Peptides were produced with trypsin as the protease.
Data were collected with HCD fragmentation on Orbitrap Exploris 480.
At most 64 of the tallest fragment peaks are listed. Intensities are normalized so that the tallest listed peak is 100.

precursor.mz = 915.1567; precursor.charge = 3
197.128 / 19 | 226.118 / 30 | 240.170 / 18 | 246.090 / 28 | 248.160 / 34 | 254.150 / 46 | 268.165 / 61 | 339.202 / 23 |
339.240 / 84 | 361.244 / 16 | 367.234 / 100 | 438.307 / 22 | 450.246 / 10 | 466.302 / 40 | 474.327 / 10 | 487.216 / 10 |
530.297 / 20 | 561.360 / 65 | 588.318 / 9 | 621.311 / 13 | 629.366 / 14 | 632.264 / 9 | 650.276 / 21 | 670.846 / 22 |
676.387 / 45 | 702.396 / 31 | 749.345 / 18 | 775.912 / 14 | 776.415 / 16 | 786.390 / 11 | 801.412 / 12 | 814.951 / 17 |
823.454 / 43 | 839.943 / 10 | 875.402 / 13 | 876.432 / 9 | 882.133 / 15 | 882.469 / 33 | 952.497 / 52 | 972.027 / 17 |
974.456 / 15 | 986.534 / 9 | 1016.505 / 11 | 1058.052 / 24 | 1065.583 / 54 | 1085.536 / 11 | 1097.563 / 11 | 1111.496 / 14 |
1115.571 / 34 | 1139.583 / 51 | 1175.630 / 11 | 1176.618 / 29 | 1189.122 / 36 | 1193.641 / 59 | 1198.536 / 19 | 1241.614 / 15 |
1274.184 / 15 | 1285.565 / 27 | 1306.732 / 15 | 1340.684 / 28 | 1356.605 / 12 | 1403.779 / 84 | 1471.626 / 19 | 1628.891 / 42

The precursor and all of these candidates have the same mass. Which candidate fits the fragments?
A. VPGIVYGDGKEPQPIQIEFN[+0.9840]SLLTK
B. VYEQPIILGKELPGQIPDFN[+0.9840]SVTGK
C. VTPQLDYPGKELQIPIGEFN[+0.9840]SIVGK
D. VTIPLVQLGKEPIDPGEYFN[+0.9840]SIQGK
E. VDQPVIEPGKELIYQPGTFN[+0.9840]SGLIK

The answer is A.

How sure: near certain
Explained peaks: y2+ (248.160); y3+ (361.244); y4+ (474.327); y5+ (561.360); y6+ (676.387); y7+ (823.454); y8+ (952.497); y9+ (1065.583); y10+ (1193.641); y11+ (1306.732); y12+ (1403.779); y12++ (702.396); y14+ (1628.891); y14++ (814.951); y17++ (972.027); y19++ (1058.052); y20++ (1139.583); y21++ (1189.122); y24+++ (882.133); b2+ (197.128); b3+ (254.150); b4+ (367.234); b5+ (466.302); b6+ (629.366); b8+ (801.412); b10+ (986.534); b11+ (1115.571); b13+ (1340.684); b13++ (670.846); b15++ (775.912); b16++ (839.943); y10-H2O+ (1175.630); y10-NH3+ (1176.618); y10-H2O++ (588.318); b11-H2O+ (1097.563); a4+ (339.240); a5+ (438.307); internal-PQ (226.118); internal-PGI (268.165); internal-QPI (339.202); internal-PGIVY (530.297); b15++ isotope (776.415); y24+++ isotope (882.469)